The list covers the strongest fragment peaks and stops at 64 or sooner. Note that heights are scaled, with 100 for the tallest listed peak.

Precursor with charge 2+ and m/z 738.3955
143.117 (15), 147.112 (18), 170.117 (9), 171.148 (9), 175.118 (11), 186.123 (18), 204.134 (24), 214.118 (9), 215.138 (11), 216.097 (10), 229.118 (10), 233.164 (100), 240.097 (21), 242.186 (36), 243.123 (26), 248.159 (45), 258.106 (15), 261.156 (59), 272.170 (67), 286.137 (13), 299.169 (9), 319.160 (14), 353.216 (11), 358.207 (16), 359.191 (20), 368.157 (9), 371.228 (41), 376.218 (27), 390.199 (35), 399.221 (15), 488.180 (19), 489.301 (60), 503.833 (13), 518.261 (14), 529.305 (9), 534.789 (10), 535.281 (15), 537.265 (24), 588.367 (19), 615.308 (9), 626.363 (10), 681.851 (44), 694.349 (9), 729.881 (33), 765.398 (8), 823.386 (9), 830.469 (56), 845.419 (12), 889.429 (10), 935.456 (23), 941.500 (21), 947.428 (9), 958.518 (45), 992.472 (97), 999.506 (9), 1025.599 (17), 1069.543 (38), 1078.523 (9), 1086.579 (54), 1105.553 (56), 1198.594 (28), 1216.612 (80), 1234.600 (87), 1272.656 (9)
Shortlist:
1. LKEIGGNNIFADGK (0.99)
Monoisotopic mass: 1474.7780 Da
Explained intensity: 38%
Bond coverage: 10 of 13
Residues the ladder does not order: G6-I9
Fragment matches: 147.112 -> y1, 186.123 -> y2-H2O, 204.134 -> y2, 242.186 -> b2, 319.160 -> y3, 353.216 -> b3-H2O, 371.228 -> b3, 390.199 -> y4, 534.789 -> b10-H2O^2, 535.281 -> b10-NH3^2, 537.265 -> y5, 681.851 -> y13^2, 729.881 -> p-NH3^2, 935.456 -> y9, 992.472 -> y10, 1086.579 -> b10, 1105.553 -> y11, 1234.600 -> y12, 1272.656 -> b12
Likely interfering peptide: FLEQQNQVLQTK [z=2] - 248.159 -> y2, 376.218 -> y3, 489.301 -> y4, 518.261 -> b4, 588.367 -> y5, 830.469 -> y7

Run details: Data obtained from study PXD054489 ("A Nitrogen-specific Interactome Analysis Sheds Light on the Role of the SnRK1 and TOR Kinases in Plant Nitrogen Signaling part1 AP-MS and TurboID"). The specimen is from Arabidopsis thaliana. The study maps nitrogen-dependent interactomes of the SnRK1 and TOR kinase complexes in Arabidopsis PSB-D cell suspension cultures. Bait fusions were analysed by GSrhino affinity purification or TurboID proximity labeling, in triplicate, under 48 h nitrogen starvation or after 1 mM KNO3 repletion (15 min or 1 h), with wild-type or GFP-TurboID negative controls. Sample details: strain: PSB-D cell culture; material: cell suspension culture cells. Protease: trypsin. Spectrometer: Q Exactive.